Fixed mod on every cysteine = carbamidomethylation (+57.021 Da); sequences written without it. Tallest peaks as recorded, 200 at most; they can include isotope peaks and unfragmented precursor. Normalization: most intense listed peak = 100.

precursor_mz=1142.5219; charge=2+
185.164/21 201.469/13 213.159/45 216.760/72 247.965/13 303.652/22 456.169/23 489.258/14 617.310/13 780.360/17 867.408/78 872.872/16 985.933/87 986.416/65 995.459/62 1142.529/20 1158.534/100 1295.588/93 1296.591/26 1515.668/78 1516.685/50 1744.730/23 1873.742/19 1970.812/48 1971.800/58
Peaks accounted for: y3 = 489.258 | y4 = 617.310 | y6 = 867.408 | y7 = 995.459 | y8 = 1158.534 | y9 = 1295.588 | y11 = 1515.668 | y14 = 1744.730 | y14^2+ = 872.872 | y16 = 1970.812 | y16^2+ = 985.933 | b2 = 213.159 | a2 = 185.164 | int. PEGGD = 456.169 | y9 iso1 = 1296.591 | y16 iso1 = 1971.800
Peptide call: VLTPEGGDGYHYQSYQQWR
Chance of being right: 0.99
Formula: C103H142N28O32; Calculated monoisotopic mass: 2283.0345 Da; Mass error: -2.3 ppm; Cleavages seen: 10 of 18; From protein: Levansucrase (ftf, P11701); Precursor neutral mass: 2283.029 Da

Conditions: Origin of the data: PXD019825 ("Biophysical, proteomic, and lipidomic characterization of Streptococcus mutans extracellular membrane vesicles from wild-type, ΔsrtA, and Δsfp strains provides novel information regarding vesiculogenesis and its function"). The sample derives from Streptococcus mutans serotype C. The sample: material: cytoplasmic membrane; medium: Terleckyj defined medium; genotype: srtA deletion. Digest: trypsin. The spectra were recorded on Q Exactive HF.